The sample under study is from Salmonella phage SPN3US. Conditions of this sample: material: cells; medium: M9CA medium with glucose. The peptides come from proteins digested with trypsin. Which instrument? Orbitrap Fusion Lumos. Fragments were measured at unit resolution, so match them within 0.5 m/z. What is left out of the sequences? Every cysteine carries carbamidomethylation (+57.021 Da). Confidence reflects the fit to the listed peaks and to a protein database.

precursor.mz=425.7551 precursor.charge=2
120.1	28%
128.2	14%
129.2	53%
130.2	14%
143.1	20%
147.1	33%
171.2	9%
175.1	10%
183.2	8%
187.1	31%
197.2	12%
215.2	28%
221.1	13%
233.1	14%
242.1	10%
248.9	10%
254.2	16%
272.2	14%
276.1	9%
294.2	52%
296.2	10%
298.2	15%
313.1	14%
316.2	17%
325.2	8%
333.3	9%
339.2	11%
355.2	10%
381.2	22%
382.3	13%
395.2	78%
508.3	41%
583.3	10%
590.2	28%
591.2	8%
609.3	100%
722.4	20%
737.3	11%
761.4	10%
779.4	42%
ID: AGLTITFK
Match probability: 0.99
PTMs: none
Calculated monoisotopic mass: 849.4960 Da
Precursor error: -0.4 ppm
Intensity explained: 55%
Cleavages seen: 7 of 7
Protein match: Uncharacterized protein (SPN3US_0112, G5DEK5)
Position in protein: 43-50
Protein's organism: Salmonella phage
Neutral mass: 849.496 Da
Fragment matches: immonium F (120.1) | b2+ or y1-H2O+ (129.2) | y1+ (147.1) | b3+ (242.1) | y2-H2O+ (276.1) | y2+ (294.2) | b4-H2O+ (325.2) | y3+ (395.2) | y4+ (508.3) | y5+ (609.3) | y6+ (722.4) | y7-H2O+ (761.4) | y7+ (779.4)